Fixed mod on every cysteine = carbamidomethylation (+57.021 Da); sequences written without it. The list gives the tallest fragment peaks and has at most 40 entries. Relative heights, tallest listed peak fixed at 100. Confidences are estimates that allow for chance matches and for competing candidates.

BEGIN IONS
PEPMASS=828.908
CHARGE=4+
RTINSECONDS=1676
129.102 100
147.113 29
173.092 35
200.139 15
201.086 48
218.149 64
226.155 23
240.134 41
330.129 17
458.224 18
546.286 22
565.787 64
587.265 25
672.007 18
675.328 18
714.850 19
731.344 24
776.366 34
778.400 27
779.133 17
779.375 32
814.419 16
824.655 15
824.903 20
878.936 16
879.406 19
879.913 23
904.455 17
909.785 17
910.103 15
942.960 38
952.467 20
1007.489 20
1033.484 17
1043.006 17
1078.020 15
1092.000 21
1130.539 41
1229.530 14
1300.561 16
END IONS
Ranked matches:
#1 AEEKEGEKDAAAAKEEAPKAEPEKTEGAAEAK (prob. 90%)
Modifications: none; Elemental formula: C138H226N38O56; Calculated mass: 3311.6005 Da; Intensity explained: 65%
Ions assigned:
- 147.113: y1 +K
- 218.149: y2 +A
- 546.286: y6
- 675.328: y7 +E
- 565.787: y11^2
- 778.400: y15^2
- 942.960: y18^2 +EEA
- 952.467: y28^3
- 201.086: b2 +AE
- 330.129: b3 +E
- 458.224: b4 +K
- 587.265: b5 +E
- 714.850: b14^2
- 779.375: b15^2 +E
- 879.406: b17^2 +EA
- 129.102: y1-H2O
- 200.139: y2-H2O
- 173.092: a2
- 824.655: parent-NH3^4
- 226.155: internal PK
- 824.903: parent-NH3^4+i
- 879.913: b17^2+i

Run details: This one is from Homo sapiens. Recorded for this sample: clinical group: histologically normal; time: fetal; material: liver; extract: basic reversed-phase peptide fractionation; method: basic reversed-phase fractionation, LTQ Orbitrap Elite; fraction: 22. Digestion: trypsin. Peptide fragmentation: HCD.